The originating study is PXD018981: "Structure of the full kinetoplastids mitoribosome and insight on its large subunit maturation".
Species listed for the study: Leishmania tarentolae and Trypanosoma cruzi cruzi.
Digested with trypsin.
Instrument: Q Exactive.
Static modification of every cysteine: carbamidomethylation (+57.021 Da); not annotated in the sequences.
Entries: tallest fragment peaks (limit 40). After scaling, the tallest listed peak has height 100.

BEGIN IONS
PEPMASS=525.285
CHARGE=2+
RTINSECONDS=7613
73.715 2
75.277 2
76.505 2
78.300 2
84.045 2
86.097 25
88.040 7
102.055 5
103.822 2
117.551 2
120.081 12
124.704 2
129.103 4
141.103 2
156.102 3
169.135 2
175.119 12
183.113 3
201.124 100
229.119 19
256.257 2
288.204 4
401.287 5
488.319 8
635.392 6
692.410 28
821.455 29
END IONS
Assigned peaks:
m/z 84.045: imm(E-H2O)
m/z 86.097: imm(L/I)
m/z 88.040: a1
m/z 102.055: imm(E)
m/z 120.081: imm(F)
m/z 175.119: y1
m/z 201.124: a2
m/z 229.119: b2
m/z 288.204: y2
m/z 401.287: y3
m/z 488.319: y4
m/z 635.392: y5
m/z 692.410: y6
m/z 821.455: y7
Assignment: DIEGFSLLR, 99%
Chemical formula: C47H76N12O15 | Calculated monoisotopic mass: 1048.5553 Da | Intensity explained: 90% | Organism: Leishmania tarentolae | Neutral mass: 1048.555 Da